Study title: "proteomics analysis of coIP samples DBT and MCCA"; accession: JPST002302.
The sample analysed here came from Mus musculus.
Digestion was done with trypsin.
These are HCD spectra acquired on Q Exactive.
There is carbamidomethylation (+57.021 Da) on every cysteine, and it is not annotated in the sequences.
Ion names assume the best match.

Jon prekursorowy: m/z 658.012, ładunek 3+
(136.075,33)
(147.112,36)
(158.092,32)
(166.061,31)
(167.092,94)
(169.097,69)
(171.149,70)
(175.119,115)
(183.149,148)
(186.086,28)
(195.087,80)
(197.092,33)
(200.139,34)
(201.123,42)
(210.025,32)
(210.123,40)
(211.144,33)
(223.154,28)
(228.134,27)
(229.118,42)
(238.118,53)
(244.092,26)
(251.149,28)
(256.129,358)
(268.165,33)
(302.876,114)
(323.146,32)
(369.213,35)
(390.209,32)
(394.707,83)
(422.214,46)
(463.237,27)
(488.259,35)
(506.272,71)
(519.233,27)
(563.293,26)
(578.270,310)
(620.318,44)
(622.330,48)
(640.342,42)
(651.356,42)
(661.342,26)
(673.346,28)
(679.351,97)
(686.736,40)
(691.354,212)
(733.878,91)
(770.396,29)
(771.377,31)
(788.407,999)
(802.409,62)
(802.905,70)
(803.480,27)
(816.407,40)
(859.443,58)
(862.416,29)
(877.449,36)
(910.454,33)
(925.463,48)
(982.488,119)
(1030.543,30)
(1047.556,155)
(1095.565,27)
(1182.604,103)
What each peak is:
158.09,y1-NH3
167.09,HG-CO internal
175.12,y1
183.15,PI-CO internal
186.09,GGA internal
195.09,HG internal
201.12,SL internal
211.14,PI internal
223.15,IH-CO internal
228.13,a2
238.12,b2-H2O
251.15,IH internal
256.13,b2
268.17,PIG internal
323.15,HGGA internal
369.21,b3
390.21,y4
394.71,y8 2+
422.21,NIHG internal
463.24,y9 2+
488.26,b4-H2O
506.27,b4
563.29,b5
578.27,y6
620.32,b6
673.35,b7-H2O
691.35,b7
733.88,y16 2+
770.40,y8-H2O
771.38,y8-NH3
788.41,y8
802.41,y17 2+
802.91,y17 2+ 13C
859.44,b9-H2O
877.45,b9
925.46,y9
982.49,y10
1047.56,b11
1095.57,y11
1182.60,y12
First choice: (ac)-VNIHGGAVSLGHPIGMSGAR
Match probability: 0.85
PTMs: acetylation on the N-terminus
Chemical formula: C84H138N28O25S
Cleavages seen: 14 of 19
Species: Mus musculus